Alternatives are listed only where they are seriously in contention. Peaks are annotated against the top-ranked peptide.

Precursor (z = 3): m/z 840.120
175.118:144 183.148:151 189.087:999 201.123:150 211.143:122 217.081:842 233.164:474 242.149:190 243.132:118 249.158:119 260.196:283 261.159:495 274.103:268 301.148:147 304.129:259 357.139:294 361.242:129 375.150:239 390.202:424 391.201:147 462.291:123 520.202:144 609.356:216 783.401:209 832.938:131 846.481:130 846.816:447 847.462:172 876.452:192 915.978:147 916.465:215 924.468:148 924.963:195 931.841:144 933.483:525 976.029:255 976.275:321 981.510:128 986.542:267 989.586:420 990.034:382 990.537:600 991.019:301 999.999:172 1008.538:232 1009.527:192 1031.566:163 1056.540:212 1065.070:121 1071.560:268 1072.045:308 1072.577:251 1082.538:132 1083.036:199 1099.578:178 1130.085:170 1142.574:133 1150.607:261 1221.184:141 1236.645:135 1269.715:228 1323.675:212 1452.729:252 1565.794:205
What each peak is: y2+ +LK at 260.196 | y9+ at 989.586 | y16++ at 915.978 | y18++ +GK at 1008.538 | y19++ +I at 1065.070 | b2+ +FL at 261.159 | b3+ +E at 390.202 | b10+ at 1150.607 | b18++ at 999.999 | b19++ +I at 1056.540 | b20++ +F at 1130.085 | b8-NH3+ at 933.483 | a2+ at 233.164
Interpretation: FLEIGKFDLSQNHPLGMAIFLK
Match confidence: 90%
Modified residues: none | Theoretical neutral mass: 2517.3454 Da | Cleavages seen: 9 of 21 | Taxon: Homo sapiens | Measured neutral mass: 2517.338 Da | Order taken from the database: F1-L2, G5-K6, F7-S10, Q11-H13, P14-A18, L21-K22
Apparently also in the isolation window: SEGTYLNSVIESHTEFIFTTIK, 3+, precursor 839.42. Ions: b2+ at 217.081 | b3+ at 274.103 | y3+ at 361.242 | b4+ at 375.150 | y4+ at 462.291 | y5+ at 609.356 | y12+ at 1452.729

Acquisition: The material is from Homo sapiens. The sample: strain: HEK293; material: cell lysate; extract: GFP-Trap affinity pull-down. Digestion of the proteins employed trypsin. The peptide ions were fragmented by HCD; the mass spectrometer was Q Exactive HF-X.